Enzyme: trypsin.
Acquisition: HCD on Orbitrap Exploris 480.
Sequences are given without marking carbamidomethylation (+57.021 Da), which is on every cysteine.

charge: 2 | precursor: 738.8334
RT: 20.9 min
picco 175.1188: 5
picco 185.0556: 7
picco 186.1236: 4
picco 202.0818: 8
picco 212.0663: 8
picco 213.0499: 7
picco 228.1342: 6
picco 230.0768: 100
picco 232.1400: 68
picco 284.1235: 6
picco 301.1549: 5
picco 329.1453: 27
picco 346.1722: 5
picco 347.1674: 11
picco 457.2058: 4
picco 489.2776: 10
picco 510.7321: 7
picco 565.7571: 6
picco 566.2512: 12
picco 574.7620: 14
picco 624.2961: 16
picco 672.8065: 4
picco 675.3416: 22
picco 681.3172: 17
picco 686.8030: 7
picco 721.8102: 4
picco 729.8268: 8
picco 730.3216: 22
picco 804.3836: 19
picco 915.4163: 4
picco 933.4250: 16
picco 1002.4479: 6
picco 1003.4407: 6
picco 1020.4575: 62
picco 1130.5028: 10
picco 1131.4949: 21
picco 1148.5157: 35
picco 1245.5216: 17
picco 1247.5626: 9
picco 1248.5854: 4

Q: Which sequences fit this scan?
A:
  DNVQSEEGEKEGR | 99%

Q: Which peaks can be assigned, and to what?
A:
175.1188	y1
202.0818	a2
212.0663	b2-H2O
213.0499	b2-NH3
228.1342	int(VQ)
230.0768	b2
232.1400	y2
329.1453	b3
457.2058	b4
489.2776	y4
510.7321	y9²⁺
565.7571	y10-H2O²⁺
566.2512	y10-NH3²⁺
574.7620	y10²⁺
624.2961	y11²⁺
672.8065	y12-NH3²⁺
675.3416	y6
681.3172	y12²⁺
729.8268	parent-H2O²⁺
730.3216	parent-NH3²⁺
804.3836	y7
915.4163	y8-H2O
933.4250	y8
1002.4479	y9-H2O
1003.4407	y9-NH3
1020.4575	y9
1130.5028	y10-H2O
1131.4949	y10-NH3
1148.5157	y10
1245.5216	b11

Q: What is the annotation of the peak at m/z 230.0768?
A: The ion b2 gives the peak at m/z 230.0768; it corresponds to the first 2 residues (DN), charge 1+.